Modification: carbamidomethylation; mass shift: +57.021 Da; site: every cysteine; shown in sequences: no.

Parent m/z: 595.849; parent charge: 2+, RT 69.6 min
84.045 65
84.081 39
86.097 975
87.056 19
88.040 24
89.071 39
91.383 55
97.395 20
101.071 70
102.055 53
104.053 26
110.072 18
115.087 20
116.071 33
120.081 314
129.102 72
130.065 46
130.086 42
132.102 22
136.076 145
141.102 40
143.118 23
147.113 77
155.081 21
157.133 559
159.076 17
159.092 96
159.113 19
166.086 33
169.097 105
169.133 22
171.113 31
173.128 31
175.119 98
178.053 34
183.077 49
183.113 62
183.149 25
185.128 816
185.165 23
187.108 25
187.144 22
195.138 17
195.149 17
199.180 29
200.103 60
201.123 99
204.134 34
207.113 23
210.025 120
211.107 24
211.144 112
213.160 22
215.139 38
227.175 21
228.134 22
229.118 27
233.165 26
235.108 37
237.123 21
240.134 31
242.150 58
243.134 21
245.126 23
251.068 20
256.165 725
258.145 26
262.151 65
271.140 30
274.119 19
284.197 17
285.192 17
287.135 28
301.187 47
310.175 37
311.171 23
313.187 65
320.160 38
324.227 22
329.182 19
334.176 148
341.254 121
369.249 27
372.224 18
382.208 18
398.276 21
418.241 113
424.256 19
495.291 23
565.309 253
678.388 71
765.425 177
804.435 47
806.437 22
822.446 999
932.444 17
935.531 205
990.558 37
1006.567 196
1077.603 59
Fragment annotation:
175.12 y1 +R
262.15 y2 +S
418.24 y4 +GV
565.31 y5 +F
678.39 y6 +I
765.43 y7 +S
822.45 y8 +G
935.53 y9 +I
1006.57 y10 +A
1077.60 y11 +A
185.13 b2 +LA
256.17 b3 +A
369.25 b4 +I
245.13 y2-NH3
804.44 y8-H2O
495.29 b6-H2O
157.13 a2
341.25 a4
143.12 internal IG-CO
159.11 internal VS-CO
169.10 internal VS-H2O
171.11 internal IG
173.13 internal SI-CO
183.11 internal SI-H2O
187.11 internal VS
201.12 internal SI
240.13 internal IGS-H2O
242.15 internal AIG
258.15 internal IGS
313.19 internal AAIG
329.18 internal AIGS
86.10 L/I immonium
120.08 F immonium
Peptide: LAAIGSIFGVSR
Probability correct: 99%
Mods: none; Cleavages seen: 10 of 11; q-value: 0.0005; Cleavage: one end was not made by the enzyme; Residues the ladder does not order: G9-V10

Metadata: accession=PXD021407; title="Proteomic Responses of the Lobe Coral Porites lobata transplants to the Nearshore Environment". Taxon: Porites lobata. Conditions of this sample: material: coral fragment; extract: host S9 post-mitochondrial protein fraction, tryptic digest. The peptides result from digestion with trypsin. MS/MS on Q Exactive, fragmentation by HCD.